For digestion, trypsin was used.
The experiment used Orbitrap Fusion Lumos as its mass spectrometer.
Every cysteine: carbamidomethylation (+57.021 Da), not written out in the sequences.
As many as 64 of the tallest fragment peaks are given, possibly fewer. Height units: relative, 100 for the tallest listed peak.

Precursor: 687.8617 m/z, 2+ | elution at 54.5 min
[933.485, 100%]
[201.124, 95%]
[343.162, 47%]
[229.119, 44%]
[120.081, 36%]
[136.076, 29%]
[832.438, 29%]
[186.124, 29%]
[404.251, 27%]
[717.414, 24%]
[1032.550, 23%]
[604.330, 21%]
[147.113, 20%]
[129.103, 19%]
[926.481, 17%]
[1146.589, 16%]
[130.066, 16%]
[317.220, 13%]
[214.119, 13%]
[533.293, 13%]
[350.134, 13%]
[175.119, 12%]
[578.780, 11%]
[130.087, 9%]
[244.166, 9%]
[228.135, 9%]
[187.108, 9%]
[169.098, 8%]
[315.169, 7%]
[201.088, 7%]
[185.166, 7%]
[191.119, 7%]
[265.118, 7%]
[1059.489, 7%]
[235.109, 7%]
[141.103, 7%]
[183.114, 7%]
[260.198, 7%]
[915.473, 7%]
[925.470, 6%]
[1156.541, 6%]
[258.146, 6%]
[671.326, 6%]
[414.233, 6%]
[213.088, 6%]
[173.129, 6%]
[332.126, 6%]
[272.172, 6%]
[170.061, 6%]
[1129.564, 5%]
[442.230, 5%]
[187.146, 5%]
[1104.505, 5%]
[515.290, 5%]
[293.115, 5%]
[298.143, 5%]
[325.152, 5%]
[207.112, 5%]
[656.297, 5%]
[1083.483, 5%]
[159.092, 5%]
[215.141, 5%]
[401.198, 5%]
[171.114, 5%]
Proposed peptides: unassigned